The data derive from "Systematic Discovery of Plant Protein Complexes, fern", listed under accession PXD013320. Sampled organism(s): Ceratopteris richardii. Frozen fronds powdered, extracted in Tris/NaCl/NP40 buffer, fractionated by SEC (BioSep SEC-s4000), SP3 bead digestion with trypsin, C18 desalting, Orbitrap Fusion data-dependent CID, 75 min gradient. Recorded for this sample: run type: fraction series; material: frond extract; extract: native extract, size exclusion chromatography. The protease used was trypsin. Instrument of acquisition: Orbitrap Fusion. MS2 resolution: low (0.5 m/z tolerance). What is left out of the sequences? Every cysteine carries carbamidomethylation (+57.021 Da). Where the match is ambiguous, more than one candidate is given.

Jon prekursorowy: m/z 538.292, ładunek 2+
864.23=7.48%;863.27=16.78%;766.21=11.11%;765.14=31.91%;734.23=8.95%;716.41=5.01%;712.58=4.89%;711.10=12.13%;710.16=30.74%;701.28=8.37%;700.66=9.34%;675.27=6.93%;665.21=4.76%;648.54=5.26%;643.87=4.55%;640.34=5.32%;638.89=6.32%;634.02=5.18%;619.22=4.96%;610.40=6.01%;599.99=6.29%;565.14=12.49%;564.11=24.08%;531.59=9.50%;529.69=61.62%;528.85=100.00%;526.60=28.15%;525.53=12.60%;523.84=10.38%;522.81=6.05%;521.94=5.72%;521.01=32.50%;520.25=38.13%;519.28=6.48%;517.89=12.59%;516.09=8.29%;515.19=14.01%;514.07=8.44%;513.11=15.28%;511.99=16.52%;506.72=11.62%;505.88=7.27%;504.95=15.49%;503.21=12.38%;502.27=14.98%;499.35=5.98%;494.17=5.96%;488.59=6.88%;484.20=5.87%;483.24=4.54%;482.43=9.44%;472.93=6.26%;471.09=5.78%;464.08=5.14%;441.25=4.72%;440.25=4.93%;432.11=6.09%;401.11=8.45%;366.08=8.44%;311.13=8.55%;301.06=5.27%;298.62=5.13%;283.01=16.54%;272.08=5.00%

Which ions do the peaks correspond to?
272.08,y2
401.11,y3
564.11,y4
734.23,y6
863.27,y7
511.99,b5
675.27,b6
494.17,b5-18
484.20,a5
528.85,parent-18^2
864.23,y7+i

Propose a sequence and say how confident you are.
#1 VLEGIYEPR (0.98)

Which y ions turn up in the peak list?
y2, y3, y4, y6 and y7.

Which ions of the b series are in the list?
b5 and b6.

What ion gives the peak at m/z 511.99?
m/z 511.99, ion b5, the first 5 residues (VLEGI), charge 1+.